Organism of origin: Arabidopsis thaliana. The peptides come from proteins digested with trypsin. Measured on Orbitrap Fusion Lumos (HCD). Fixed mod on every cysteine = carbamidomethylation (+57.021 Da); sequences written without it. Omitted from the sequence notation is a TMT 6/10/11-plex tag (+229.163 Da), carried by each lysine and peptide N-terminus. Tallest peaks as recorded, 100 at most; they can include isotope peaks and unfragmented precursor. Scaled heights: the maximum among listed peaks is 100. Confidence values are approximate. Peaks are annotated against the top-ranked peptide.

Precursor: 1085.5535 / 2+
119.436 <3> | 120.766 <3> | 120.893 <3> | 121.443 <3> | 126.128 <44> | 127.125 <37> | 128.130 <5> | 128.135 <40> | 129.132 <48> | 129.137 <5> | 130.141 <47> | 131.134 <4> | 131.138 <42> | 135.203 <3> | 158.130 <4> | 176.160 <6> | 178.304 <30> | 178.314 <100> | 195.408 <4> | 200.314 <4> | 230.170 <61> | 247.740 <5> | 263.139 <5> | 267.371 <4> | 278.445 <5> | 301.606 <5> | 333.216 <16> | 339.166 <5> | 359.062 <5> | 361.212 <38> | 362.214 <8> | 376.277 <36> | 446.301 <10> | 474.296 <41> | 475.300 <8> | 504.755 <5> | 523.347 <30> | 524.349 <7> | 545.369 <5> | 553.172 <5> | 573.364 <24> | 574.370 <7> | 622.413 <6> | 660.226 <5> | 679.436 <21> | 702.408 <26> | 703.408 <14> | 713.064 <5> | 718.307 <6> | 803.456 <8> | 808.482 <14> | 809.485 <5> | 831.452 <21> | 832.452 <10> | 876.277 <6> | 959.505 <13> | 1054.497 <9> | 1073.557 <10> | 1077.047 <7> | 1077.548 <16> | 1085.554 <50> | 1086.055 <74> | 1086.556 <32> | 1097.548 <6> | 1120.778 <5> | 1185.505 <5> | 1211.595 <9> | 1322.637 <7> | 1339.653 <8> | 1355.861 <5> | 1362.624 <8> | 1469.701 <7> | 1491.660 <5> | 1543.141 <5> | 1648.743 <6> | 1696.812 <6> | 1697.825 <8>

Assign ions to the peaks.
126.128 = tag reporter; 127.125 = tag reporter; 128.130 = tag reporter; 128.135 = tag reporter; 129.132 = tag reporter; 129.137 = tag reporter; 130.141 = tag reporter; 131.134 = tag reporter; 131.138 = tag reporter; 230.170 = cleaved tag; 333.216 = a1; 361.212 = b1; 362.214 = b1 isotope; 376.277 = y1; 446.301 = a2; 474.296 = b2; 475.300 = b2 isotope; 523.347 = y2; 524.349 = y2 isotope; 545.369 = a3; 573.364 = b3; 574.370 = b3 isotope; 622.413 = y3; 679.436 = y4; 702.408 = b4; 703.408 = b4 isotope; 803.456 = a5; 808.482 = y5; 809.485 = y5 isotope; 831.452 = b5; 832.452 = b5 isotope; 959.505 = b6; 1073.557 = b7; 1077.047 = precursor-NH3²⁺; 1077.548 = precursor-NH3²⁺ isotope; 1085.554 = precursor²⁺; 1086.055 = precursor²⁺ isotope; 1086.556 = precursor²⁺ 2nd isotope; 1097.548 = y7; 1211.595 = y8; 1322.637 = y9-NH3; 1339.653 = y9; 1362.624 = b9; 1491.660 = b10; 1696.812 = y12; 1697.825 = y12 isotope

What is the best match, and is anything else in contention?
MLVEEQNCEEGVFK
ID confidence: 0.99
Alternatives: none